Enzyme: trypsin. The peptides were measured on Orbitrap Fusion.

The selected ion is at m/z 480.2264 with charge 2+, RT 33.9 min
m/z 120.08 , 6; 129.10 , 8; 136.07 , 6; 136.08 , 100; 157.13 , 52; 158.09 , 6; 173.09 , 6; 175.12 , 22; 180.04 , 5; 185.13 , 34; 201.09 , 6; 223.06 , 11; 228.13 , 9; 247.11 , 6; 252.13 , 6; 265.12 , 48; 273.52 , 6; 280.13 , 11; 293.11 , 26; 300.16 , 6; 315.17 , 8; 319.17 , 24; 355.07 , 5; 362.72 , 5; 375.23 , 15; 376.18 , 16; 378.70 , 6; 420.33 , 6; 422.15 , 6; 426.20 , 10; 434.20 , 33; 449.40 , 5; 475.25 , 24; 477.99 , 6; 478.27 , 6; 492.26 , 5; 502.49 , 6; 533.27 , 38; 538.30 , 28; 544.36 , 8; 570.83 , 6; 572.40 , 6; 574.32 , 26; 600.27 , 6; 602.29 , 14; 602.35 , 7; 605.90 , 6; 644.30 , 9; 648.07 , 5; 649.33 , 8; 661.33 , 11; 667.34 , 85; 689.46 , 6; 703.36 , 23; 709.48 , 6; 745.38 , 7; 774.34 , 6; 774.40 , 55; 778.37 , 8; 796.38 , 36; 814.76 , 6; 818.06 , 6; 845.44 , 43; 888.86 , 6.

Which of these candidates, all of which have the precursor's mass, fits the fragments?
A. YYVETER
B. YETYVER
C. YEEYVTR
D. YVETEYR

The peptide is YEEYVTR (C).

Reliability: 0.99
Matched peaks: 175.12 (y1), 375.23 (y3), 538.30 (y4), 667.34 (y5), 796.38 (y6), 293.11 (b2), 422.15 (b3), 158.09 (y1-NH3), 649.33 (y5-H2O), 778.37 (y6-H2O), 265.12 (a2), 136.08 (immonium Y)
Likely also present: IAAEVVNDK, 2+, precursor 479.76. Ions: 185.13 (b2), 376.18 (y3), 475.25 (y4), 574.32 (y5), 703.36 (y6), 774.40 (y7), 845.44 (y8)